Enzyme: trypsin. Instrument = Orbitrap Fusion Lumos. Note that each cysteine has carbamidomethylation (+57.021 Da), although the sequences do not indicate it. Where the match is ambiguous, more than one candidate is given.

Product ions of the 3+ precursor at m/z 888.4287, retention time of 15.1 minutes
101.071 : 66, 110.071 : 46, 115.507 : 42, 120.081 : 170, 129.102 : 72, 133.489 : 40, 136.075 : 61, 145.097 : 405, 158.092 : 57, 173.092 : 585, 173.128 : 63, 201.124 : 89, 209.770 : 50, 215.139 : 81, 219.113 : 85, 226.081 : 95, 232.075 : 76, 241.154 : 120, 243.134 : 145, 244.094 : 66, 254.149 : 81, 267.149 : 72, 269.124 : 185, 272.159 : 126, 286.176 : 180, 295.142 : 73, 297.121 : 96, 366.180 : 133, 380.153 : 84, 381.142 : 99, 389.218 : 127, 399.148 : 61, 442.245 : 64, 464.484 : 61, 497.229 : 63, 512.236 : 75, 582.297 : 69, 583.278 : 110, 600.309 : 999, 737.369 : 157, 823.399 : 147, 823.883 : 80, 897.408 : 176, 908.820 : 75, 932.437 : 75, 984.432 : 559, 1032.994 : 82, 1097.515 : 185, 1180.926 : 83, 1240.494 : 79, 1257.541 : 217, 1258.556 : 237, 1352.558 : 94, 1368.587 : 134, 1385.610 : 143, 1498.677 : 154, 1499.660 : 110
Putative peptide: TAIENATVAFFLQCISCHPNNQK
Posterior probability: 99%
Modified residues: only the fixed ones
Calculated mass: 2662.2632 Da
Intensity explained: 73%
Backbone bonds with an ion: 12 of 22
What each peak is: 389.218 -> y3; 737.369 -> y6; 897.408 -> y7; 984.432 -> y8; 1097.515 -> y9; 1257.541 -> y10; 1385.610 -> y11; 1498.677 -> y12; 932.437 -> y15++; 173.092 -> b2; 286.176 -> b3; 600.309 -> b6; 129.102 -> y1-H2O; 1368.587 -> y11-NH3; 512.236 -> b5-NH3; 582.297 -> b6-H2O; 583.278 -> b6-NH3; 145.097 -> a2; 173.128 -> internal TV-CO; 201.124 -> internal TV; 215.139 -> internal IE-CO; 219.113 -> internal AF; 226.081 -> internal EN-H2O; 243.134 -> internal IE; 244.094 -> internal EN; 254.149 -> internal ATV-H2O; 267.149 -> internal FF-CO; 272.159 -> internal ATV; 295.142 -> internal FF; 366.180 -> internal AFF; 101.071 -> immonium Q; 110.071 -> immonium H; 120.081 -> immonium F